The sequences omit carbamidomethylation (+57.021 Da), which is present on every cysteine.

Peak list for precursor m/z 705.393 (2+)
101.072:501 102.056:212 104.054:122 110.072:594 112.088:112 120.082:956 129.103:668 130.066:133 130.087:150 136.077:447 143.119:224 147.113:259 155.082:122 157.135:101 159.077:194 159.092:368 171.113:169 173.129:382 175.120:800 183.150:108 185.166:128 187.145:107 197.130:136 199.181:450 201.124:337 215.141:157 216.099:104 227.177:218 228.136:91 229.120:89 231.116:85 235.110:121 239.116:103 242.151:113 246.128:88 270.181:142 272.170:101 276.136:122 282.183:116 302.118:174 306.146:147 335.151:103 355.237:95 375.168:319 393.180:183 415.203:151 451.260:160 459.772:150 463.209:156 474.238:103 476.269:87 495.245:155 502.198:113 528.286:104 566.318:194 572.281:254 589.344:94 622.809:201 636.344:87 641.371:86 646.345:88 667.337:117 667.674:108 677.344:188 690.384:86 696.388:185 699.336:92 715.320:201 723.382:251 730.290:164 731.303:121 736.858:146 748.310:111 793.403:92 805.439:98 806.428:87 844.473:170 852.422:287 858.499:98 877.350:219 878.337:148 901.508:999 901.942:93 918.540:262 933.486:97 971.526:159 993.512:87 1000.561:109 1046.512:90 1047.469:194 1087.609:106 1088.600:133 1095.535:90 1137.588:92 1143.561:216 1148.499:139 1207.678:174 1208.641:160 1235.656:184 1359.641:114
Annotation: 175.12 (y1 +R); 566.32 (y4 +PFF); 918.54 (y7 +PVR); 459.77 (y7 2+); 159.08 (b2 +SA); 306.15 (b3 +F); 393.18 (b4 +S); 844.47 (b8); 1088.60 (b10 +PF); 1235.66 (b11 +F); 901.51 (y7-NH3); 451.26 (y7-NH3 2+); 1087.61 (y9-NH3); 375.17 (b4-H2O); 474.24 (b5-H2O); 696.39 (precursor-H2O 2+); 112.09 (imm. R-NH3); 120.08 (imm. F)
Likeliest peptide: SAFSVPVRPFFR (0.99)
Theoretical neutral mass: 1408.7616 Da
Cleavages seen: 7 of 11
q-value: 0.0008
Protein: Butyrophilin subfamily 2 member A1 (BTN2A1, Q7KYR7)
Residues: 478-489

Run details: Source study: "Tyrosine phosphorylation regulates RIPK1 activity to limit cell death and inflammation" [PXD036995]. Taxonomy: Homo sapiens. Experimental condition: strain: HEK293T; material: cells; genotype: overexpression of Flag-tagged human RIPK1; treatment: anti-Flag pull-down of Flag-RIPK1; extract: anti-Flag immunoprecipitate, in-gel tryptic digest. Protease: trypsin. The instrument in this experiment was Orbitrap Fusion; ions were fragmented by HCD.